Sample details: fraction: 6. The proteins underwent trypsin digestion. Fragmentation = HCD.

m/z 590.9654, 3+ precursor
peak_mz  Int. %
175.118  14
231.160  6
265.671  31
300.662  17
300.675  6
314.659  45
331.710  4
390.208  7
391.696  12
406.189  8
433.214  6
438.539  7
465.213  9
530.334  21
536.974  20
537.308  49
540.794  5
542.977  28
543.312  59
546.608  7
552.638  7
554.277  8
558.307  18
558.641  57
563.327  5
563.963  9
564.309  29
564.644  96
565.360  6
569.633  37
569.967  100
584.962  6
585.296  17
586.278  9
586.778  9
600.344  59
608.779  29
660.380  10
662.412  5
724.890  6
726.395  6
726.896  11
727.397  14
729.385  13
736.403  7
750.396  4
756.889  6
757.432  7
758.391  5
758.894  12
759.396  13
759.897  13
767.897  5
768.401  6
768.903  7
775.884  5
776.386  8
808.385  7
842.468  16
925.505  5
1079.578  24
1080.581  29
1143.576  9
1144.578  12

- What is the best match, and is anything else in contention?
  [+304.2071]-RS[+79.9663]PGM[+15.9949]LEPLGSAR (prob. 0.99)

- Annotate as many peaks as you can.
  y1 175.118; b1 2+ 231.160; b2-H3PO4 2+ 265.671; y6 2+ 300.675; b2 2+ 314.659; y4 390.208; b4 2+ 391.696; b5 2+ 465.213; b2-H3PO4 530.334; p-H3PO4 3+ 558.307; p-CH4SO 3+ 569.633; p-H2O 3+ 584.962; b7 2+ 586.278; b7 2+ M+1 586.778; y6 600.344; y7 729.385; y8 842.468; y9-CH4SO 925.505; y11-CH4SO 1079.578; y11-CH4SO M+1 1080.581; y11 1143.576; y11 M+1 1144.578

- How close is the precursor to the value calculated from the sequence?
  Expected m/z 590.9679; deviation -4.3 ppm.

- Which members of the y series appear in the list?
  y1, y4, y6, y7, y8 and y11.

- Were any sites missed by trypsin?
  Missed after R1; count 1.